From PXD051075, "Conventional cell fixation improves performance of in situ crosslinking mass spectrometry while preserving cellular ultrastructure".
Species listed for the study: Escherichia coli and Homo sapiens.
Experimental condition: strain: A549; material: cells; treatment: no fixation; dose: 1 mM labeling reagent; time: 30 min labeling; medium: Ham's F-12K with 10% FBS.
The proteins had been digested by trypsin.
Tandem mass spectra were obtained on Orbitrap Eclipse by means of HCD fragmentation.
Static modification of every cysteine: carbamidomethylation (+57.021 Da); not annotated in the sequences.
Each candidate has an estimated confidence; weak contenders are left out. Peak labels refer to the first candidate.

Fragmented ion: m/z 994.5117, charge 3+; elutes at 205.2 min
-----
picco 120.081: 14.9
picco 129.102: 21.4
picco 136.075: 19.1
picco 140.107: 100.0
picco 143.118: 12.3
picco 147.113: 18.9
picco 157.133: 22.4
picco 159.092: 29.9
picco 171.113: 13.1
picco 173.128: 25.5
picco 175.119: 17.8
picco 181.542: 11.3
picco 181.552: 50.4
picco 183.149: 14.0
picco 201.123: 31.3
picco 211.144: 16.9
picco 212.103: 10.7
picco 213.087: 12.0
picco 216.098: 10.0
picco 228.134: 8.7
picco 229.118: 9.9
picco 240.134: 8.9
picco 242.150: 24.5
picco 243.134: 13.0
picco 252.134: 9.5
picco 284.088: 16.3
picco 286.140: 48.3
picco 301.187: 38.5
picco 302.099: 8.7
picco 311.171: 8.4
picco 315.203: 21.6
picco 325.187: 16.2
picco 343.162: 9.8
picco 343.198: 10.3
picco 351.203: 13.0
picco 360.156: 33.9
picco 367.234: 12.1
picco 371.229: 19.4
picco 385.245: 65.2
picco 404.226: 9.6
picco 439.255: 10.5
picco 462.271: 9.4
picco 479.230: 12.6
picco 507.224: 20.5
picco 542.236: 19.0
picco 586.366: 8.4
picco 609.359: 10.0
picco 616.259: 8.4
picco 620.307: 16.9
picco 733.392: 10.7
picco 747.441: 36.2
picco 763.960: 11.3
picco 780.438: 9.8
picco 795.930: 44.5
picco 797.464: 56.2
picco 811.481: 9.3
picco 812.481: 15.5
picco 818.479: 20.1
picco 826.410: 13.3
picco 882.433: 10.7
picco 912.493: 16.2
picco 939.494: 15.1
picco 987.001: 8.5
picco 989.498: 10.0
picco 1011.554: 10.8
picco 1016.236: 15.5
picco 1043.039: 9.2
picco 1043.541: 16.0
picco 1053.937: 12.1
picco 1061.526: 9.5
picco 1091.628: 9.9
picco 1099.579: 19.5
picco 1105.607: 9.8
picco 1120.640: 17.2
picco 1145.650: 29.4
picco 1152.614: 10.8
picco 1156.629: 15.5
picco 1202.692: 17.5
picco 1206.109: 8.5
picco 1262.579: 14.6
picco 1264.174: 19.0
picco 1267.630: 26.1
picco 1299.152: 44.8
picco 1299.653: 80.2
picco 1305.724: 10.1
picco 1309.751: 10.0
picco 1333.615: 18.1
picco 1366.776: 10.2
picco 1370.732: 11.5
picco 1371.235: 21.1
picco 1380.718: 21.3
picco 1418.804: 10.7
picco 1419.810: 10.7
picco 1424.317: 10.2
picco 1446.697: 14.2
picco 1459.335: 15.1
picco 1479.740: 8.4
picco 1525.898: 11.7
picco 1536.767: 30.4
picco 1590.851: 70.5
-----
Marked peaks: 120.081 = imm F | 129.102 = y1-H2O | 147.113 = y1 | 159.092 = imm W | 173.128 = a2 | 201.123 = b2 | 367.234 = b3-H2O | 385.245 = b3 | 747.441 = y6 | 818.479 = y7 | 989.498 = b18^2+ | 1105.607 = y9 | 1299.152 = y23^2+ | 1299.653 = y23^2+ isotope | 1479.740 = y13 | 1536.767 = y14
Peptide: SLK(prop)PFDFILDNVGGSTETWAPDFLKK (prob. 40%)
Neutral mass: 2980.513 Da